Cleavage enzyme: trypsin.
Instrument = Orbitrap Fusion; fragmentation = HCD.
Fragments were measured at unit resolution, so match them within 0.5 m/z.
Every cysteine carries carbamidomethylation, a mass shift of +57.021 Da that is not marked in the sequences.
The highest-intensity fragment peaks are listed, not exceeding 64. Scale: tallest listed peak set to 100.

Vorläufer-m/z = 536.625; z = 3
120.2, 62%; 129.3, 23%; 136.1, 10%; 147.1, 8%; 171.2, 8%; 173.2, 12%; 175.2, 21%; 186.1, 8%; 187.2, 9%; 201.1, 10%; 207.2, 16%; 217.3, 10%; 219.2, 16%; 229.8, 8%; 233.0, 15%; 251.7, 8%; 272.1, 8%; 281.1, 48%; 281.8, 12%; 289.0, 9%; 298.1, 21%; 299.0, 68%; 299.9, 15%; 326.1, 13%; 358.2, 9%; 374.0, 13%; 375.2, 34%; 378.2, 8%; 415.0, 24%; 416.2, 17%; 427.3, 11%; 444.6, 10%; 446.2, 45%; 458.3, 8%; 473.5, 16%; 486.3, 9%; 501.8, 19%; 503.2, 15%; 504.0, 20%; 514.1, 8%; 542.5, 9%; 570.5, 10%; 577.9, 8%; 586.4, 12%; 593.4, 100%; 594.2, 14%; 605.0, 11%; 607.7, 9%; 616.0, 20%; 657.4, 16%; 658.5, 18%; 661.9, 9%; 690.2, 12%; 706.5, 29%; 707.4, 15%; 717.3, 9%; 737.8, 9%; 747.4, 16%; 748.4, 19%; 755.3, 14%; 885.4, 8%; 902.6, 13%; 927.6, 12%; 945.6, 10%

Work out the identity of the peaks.
imm F at 120.2, y1 at 175.2, b2 at 186.1, y3-NH3 at 358.2, y3 at 375.2, b7++ at 378.2, y7++ at 427.3, y4 at 446.2, y5 at 593.4, y5 13C at 594.2, y6 at 706.5, y6 13C at 707.4, b13++ at 717.3, b8 at 902.6

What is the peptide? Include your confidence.
#1 GKPFPDLFLFAAER (confidence 99%)

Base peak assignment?
The m/z 593.4 peak is y5, meaning the last 5 residues (FAAER), charge 1+.